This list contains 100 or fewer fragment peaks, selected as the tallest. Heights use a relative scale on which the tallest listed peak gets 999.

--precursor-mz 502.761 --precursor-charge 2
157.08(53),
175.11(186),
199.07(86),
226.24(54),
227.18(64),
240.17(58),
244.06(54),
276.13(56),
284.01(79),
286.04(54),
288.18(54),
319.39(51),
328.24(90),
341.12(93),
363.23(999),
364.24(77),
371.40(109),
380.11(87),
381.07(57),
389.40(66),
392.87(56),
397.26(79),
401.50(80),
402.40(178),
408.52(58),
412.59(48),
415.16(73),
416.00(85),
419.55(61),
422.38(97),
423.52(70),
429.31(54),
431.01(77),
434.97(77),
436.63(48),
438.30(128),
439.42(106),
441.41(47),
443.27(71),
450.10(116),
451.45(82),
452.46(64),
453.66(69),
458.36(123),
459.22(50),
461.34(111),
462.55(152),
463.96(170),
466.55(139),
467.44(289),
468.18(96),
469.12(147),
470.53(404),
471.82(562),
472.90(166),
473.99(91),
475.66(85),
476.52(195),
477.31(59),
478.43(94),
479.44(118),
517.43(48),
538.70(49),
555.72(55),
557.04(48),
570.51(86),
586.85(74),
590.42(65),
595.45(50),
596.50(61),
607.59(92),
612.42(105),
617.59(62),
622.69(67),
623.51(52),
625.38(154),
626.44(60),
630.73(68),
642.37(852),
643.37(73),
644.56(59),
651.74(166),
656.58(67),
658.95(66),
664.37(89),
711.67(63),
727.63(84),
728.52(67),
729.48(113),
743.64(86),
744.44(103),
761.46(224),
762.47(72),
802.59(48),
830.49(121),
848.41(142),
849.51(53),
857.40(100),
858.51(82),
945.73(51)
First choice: RSPSVDSTR (very high)
Modifications: none
Calculated mass: 1003.5047 Da
Explained intensity: 32%
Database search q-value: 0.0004
Residues the ladder does not order: S4-D6
Peak assignments:
175.11 y1
276.13 y2
363.23 y3
664.37 y6
761.46 y7
848.41 y8
341.12 b3
642.37 b6
729.48 b7
830.49 b8
744.44 y7-NH3
226.24 b2-H2O
227.18 b2-NH3
625.38 b6-NH3
364.24 y3 13C
626.44 b6-NH3 13C
643.37 b6 13C
762.47 y7 13C
849.51 y8 13C

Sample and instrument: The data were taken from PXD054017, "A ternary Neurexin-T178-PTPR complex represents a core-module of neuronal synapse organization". The study's record names Mus musculus and Rattus norvegicus. Sample conditions: material: brain membrane fraction; treatment: affinity purification with anti-NRX1-3; method: Orbitrap Elite, CID top10. The proteins underwent trypsin digestion. Fragmentation was done with CID. Fragment tolerance: 0.5 m/z.